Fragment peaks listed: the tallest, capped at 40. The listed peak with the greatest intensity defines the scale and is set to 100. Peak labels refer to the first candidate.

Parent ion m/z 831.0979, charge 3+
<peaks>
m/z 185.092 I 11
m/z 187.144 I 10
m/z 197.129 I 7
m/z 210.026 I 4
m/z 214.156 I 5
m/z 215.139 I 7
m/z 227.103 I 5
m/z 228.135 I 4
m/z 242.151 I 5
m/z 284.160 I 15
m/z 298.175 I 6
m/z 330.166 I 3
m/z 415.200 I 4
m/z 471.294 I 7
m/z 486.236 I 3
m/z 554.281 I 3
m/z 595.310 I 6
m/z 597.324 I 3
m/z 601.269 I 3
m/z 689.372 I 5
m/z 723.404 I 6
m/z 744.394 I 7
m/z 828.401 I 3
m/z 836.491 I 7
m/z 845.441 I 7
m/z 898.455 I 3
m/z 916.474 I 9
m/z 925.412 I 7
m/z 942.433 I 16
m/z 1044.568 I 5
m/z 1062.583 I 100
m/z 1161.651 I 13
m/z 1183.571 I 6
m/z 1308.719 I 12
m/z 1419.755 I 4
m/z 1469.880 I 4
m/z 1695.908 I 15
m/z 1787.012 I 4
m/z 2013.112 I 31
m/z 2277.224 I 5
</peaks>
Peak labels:
y5	595.310
y6	723.404
y7	836.491
y9	1062.583
y10	1161.651
y11	1308.719
b2	185.092
b3	284.160
b4	415.200
b5	486.236
b6	601.269
b8	828.401
b10	942.433
b12	1183.571
y9-18	1044.568
y12-17	1419.755
b10-17	925.412
int. PV	197.129
int. LQ-28	214.156
int. PE	227.103
int. LN	228.135
int. LQ	242.151
int. PELKE	597.324
int. PELKEF	744.394
Peptide matches:
  SPVMADLNGGLQFVPELKEFTAK (99%)
Modifications: none | Monoisotopic mass: 2490.2828 Da | Precursor mass error: -4.4 ppm | Intensity explained: 67% | Bonds covered: 13 of 22 | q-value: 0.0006 | From protein: Fatty acid synthase subunit alpha (FAS2, P19097) | Protein's organism: Saccharomyces cerevisiae | Precursor neutral mass: 2490.272 Da | Stretches of unproven order: S1-P2, L7-N8, L11-Q12, P15-E16, E19-K23

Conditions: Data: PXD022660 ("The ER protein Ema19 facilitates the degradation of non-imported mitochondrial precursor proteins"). Species in the dataset: Chlamydomonas reinhardtii and Saccharomyces cerevisiae. Recorded for this sample: material: cell lysate; medium: full medium with 2% glucose; extract: GFP-Trap co-immunoprecipitation, on-bead tryptic digest. The digest was prepared with trypsin. Measurements were performed with Q Exactive HF as the instrument. Charge deconvolution was applied to those fragments whose charge was readable.